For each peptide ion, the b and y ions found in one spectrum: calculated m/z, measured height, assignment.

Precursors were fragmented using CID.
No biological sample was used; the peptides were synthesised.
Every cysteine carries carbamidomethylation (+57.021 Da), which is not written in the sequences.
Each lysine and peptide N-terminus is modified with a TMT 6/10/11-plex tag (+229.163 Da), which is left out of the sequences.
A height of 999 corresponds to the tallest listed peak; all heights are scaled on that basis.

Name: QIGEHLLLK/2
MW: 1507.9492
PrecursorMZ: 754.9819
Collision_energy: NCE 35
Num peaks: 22
358.229 749 b1
376.276 929 y1
397.722 120 b5++
426.797 30 y5++
454.264 70 b6++
471.313 549 b2
489.360 849 y2
510.806 50 b7++
528.334 190 b3
567.348 60 b8++
576.371 120 y8++
602.444 979 y3
657.377 949 b4
715.528 599 y4
794.436 559 b5
852.587 879 y5
907.520 729 b6
981.629 140 y6
1020.604 739 b7
1038.651 999 y7
1133.688 639 b8
1151.735 729 y8

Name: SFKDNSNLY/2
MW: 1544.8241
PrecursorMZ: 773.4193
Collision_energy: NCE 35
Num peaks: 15
317.202 30 b1
464.271 30 b2
468.781 619 b4++
525.803 90 b5++
569.319 70 b6++
610.283 30 y5
626.340 999 b7++
682.882 500 b8++
821.529 20 b3
936.555 100 b4
1050.598 10 b5
1082.568 20 y7
1137.630 10 b6
1229.636 30 y8
1251.673 10 b7

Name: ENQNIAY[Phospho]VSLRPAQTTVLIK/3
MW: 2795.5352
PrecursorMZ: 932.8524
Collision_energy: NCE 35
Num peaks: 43
359.213 90 b1
376.276 490 y1
401.784 10 y5++
473.256 140 b2
489.360 190 y2
516.337 30 y7++
600.382 40 y9++
601.314 120 b3
602.444 320 y3
678.432 330 y10++
701.512 160 y4
715.357 330 b4
734.974 210 y11++
778.490 210 y12++
799.401 999 b11++
802.560 250 y5
828.441 519 b5
847.927 120 b12++
883.445 679 b13++
903.608 270 y6
947.475 140 b14++
949.539 140 y14++
985.058 180 y15++
997.999 70 b15++
1031.666 140 y7
1041.600 410 y16++
1048.522 80 b16++
1098.057 210 b17++
1102.703 30 y8
1142.508 100 b7
1154.599 340 b18++
1162.651 170 y18++
1199.756 579 y9
1211.141 500 b19++
1219.672 150 y19++
1241.577 160 b8
1328.609 30 b9
1355.857 20 y10
1441.693 30 b10
1468.941 10 y11
1555.973 20 y12
1597.794 20 b11
1655.042 20 y13

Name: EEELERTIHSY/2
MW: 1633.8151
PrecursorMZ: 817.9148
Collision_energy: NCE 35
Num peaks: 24
269.113 10 y2
359.213 120 b1
406.172 110 y3
488.255 160 b2
508.267 60 b6++
519.256 10 y4
558.790 70 b7++
615.332 100 b8++
617.298 240 b3
620.304 60 y5
638.812 10 y10++
683.862 999 b9++
727.378 609 b10++
730.382 120 b4
776.405 290 y6
859.425 260 b5
905.448 70 y7
1015.526 80 b6
1018.532 230 y8
1116.573 60 b7
1147.574 180 y9
1229.657 210 b8
1276.617 190 y10
1366.716 20 b9